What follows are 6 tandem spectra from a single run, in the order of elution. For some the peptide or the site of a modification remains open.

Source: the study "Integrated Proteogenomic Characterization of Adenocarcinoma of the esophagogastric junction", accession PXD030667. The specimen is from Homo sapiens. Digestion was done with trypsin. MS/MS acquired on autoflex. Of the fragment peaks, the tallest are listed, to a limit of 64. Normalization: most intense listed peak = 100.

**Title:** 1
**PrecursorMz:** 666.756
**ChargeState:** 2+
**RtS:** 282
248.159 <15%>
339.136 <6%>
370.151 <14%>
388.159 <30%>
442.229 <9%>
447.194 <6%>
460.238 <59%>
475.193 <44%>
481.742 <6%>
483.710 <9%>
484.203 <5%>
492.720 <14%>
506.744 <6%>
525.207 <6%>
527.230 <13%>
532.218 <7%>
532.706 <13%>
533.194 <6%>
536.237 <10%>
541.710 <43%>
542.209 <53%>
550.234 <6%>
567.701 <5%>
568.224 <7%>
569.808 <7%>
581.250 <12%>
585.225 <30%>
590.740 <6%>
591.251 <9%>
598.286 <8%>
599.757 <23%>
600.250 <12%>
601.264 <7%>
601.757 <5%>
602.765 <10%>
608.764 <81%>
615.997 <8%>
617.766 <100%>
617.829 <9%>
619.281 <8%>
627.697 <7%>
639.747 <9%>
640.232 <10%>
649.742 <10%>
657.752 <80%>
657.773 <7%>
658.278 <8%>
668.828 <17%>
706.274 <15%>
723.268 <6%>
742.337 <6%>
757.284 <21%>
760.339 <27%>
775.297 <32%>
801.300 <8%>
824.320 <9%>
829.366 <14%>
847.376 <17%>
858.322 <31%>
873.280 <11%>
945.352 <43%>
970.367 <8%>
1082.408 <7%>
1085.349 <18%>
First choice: YSHSGSSS(ph)PDTK
Estimated probability: 0.98
Calculated monoisotopic mass: 1331.5031 Da; Cleavages seen: 8 of 11
Explained peaks: p-H3PO4++ = 617.77, p-H2O++ = 657.75, y4+ = 460.24, y10++ M+1 = 542.21, b4+ = 475.19, y10++ = 541.71, y9+ = 945.35, b8-H3PO4+ = 775.30, y8+ = 858.32, y11++ = 585.23, b3+ = 388.16, y8-H3PO4+ = 760.34, b10+ = 1085.35, y9-H3PO4+ = 847.38, y2+ = 248.16, b7+ = 706.27, b3-H2O+ = 370.15, y10-H3PO4++ = 492.72, y10-H2O++ = 532.71, b8+ = 873.28, y11-H3PO4++ = 536.24, y4-H2O+ = 442.23, y7+ = 801.30, y10+ = 1082.41, b5+ = 532.22, y10-NH3++ = 533.19, a4+ = 447.19

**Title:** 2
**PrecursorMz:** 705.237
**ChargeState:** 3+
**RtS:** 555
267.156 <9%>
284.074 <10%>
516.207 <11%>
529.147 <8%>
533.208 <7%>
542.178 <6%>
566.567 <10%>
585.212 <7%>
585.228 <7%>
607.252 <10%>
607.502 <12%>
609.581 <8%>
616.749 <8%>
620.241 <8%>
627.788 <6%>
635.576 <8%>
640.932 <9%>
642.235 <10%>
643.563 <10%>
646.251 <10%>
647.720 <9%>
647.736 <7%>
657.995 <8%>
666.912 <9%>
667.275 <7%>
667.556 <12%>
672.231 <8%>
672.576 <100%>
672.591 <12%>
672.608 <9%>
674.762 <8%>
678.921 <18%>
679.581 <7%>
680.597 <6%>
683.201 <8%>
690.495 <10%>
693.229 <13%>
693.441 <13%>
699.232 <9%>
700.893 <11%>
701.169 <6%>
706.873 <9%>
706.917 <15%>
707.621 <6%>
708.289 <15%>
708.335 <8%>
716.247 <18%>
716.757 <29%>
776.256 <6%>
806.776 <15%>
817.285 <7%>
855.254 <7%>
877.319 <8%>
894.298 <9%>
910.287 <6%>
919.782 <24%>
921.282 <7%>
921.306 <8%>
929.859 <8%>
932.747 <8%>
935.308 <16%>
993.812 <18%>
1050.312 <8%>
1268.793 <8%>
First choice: DREDS(ph)PERC(cam)S(ph)DSDEEK
Estimated probability: 0.95
Next best: DREDS(ph)PERC(cam)SDS(ph)DEEK, probability 0.05
Calculated monoisotopic mass: 2112.6981 Da; Cleavages seen: 6 of 15
Explained peaks for the first candidate: p-H3PO4+++ = 672.58, b14++ = 919.78, y11++ = 716.25, b15-H3PO4++ = 935.31, b4+ = 516.21, y5+ = 607.25, p-H2O+++ = 699.23, b5+ = 683.20, b10-H3PO4++ = 647.74, b5-H3PO4+ = 585.23, b13++ = 855.25, b8++ = 533.21, y11-H3PO4++ = 667.28

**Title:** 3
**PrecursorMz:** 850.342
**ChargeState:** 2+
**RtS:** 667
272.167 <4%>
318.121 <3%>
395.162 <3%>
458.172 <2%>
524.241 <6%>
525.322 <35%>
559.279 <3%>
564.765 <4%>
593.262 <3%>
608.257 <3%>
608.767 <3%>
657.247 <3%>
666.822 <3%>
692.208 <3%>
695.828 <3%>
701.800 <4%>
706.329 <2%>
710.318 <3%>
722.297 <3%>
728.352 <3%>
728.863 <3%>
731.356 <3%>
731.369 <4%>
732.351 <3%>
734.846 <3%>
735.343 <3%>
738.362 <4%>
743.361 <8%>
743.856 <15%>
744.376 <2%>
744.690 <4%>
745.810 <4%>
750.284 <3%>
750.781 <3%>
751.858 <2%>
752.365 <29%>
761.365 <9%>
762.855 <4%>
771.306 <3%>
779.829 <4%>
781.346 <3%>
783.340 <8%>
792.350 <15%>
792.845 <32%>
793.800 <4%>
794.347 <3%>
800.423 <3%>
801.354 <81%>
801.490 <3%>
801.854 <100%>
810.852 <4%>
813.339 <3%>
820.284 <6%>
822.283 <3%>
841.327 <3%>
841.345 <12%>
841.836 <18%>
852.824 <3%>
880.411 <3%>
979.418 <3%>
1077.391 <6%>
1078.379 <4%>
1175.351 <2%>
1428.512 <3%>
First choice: LSGEHS(ph)ESST(ph)PRPR
Estimated probability: 0.65
Next best: LSGEHS(ph)ES(ph)STPRPR, probability 0.15; LSGEHS(ph)ESS(ph)TPRPR, probability 0.10
Explained peaks for the first candidate: p-H3PO4++ M+1 = 801.85, p-H3PO4++ = 801.35, y4+ = 525.32, p-NH3++ = 841.84, p-H2O++ = 841.35, b5+ = 524.24, b7+ = 820.28, b10-H3PO4+ = 1077.39, y2+ = 272.17, y13++ = 793.80, y12++ M+1 = 750.78, y10++ = 657.25, b12+ = 1428.51, b7-H3PO4+ = 722.30, y10-H3PO4++ = 608.26, y12++ = 750.28, y7+ = 880.41, b6-H3PO4+ = 593.26, y5+ = 706.33, b10+ = 1175.35

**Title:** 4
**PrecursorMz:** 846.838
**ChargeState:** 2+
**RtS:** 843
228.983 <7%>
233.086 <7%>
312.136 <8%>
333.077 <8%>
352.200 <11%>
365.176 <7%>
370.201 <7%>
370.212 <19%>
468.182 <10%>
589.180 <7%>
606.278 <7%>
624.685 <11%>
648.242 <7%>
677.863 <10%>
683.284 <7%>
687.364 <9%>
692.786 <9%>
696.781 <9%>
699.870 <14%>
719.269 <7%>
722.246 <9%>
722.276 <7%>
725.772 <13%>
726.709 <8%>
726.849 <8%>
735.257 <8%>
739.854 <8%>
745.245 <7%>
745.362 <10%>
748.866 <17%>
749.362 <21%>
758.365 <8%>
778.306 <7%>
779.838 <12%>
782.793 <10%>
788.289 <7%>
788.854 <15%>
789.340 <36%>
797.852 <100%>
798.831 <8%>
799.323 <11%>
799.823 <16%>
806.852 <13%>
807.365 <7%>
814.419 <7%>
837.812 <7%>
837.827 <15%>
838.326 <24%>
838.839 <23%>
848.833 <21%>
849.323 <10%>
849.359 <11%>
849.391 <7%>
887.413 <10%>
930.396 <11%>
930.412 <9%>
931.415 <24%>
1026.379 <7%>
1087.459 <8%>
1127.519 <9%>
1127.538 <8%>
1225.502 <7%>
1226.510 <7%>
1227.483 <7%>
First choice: EIEHSS(ph)PPSHSPKT(ph)
Estimated probability: 0.15
Next best: EIEHS(ph)SPPSHSPKT(ph), probability 0.15; EIEHSS(ph)PPSHS(ph)PKT, probability 0.10; EIEHS(ph)SPPSHS(ph)PKT, probability 0.10
Explained peaks for the first candidate: p-H3PO4++ = 797.85, p-NH3++ = 838.33, p-H2O++ = 837.83, y12++ = 725.77, y8+ = 930.41, y6-NH3+ = 719.27, b6-H2O+ = 745.25, b12++ = 683.28, b9-H2O+ = 1026.38

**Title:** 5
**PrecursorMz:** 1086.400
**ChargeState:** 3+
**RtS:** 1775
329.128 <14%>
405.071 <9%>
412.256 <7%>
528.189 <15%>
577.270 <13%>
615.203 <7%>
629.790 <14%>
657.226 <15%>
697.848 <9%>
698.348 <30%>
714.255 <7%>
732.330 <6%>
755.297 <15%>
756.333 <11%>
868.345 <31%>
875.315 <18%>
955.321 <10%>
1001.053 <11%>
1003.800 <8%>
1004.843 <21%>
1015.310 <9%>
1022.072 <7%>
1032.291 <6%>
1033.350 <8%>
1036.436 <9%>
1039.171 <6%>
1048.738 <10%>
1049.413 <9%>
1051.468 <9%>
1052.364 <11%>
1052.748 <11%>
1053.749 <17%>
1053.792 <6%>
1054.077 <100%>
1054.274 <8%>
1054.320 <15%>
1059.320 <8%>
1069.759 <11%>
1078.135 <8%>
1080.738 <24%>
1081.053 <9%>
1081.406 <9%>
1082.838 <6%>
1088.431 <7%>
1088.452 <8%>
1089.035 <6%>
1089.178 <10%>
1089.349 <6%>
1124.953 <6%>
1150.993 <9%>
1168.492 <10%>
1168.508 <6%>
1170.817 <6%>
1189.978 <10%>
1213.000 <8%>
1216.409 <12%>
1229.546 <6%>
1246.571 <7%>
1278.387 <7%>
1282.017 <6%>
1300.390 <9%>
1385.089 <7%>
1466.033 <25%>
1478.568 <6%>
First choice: C(cam)PAPGDTQHSEEAEPEPS(ph)QEAES(ph)GSWER
Estimated probability: 0.30
Next best: C(cam)PAPGDTQHSEEAEPEPSQEAES(ph)GS(ph)WER, probability 0.20; C(cam)PAPGDTQHSEEAEPEPS(ph)QEAESGS(ph)WER, probability 0.10
Explained peaks for the first candidate: b16++ = 868.35, p-NH3+++ = 1080.74, p-H3PO4+++ = 1053.75, b14++ = 755.30, b3+ = 329.13, y4+ = 577.27

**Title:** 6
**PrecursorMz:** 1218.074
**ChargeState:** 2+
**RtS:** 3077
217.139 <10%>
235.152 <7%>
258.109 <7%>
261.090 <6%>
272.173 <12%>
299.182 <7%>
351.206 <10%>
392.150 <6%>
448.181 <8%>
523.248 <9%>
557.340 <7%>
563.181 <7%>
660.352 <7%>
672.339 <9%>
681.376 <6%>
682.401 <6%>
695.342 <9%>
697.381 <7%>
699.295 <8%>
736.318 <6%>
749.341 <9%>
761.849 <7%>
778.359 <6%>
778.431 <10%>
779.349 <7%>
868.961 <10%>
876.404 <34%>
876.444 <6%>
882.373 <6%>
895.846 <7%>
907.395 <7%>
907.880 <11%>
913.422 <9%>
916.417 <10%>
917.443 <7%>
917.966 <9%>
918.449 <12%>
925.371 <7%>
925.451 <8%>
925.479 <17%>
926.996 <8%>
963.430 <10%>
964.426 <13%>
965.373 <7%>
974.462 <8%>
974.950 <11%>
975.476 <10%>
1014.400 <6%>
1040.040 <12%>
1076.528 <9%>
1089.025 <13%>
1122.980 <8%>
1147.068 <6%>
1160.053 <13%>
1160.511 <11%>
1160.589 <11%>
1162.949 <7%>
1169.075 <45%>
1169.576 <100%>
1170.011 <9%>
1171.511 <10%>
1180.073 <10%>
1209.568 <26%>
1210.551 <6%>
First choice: GSDIDNPTLTVMDISPPSRS(ph)PR
Estimated probability: 0.85
Next best: GSDIDNPTLTVMDISPPS(ph)RSPR, probability 0.05
Calculated monoisotopic mass: 2434.1200 Da; Cleavages seen: 9 of 21
Explained peaks for the first candidate: p-H3PO4++ M+1 = 1169.58, p-H3PO4++ = 1169.08, y7+ = 876.40, p-NH3++ = 1209.57, y17-H3PO4++ = 925.48, y2+ = 272.17, y7-H3PO4+ = 778.43, y8+ = 963.43, y9+ = 1076.53, b9+ = 913.42, b7+ = 699.30, y17++ = 974.46, y16++ = 917.44, y13++ = 761.85, y6+ = 779.35, y6-H3PO4+ = 681.38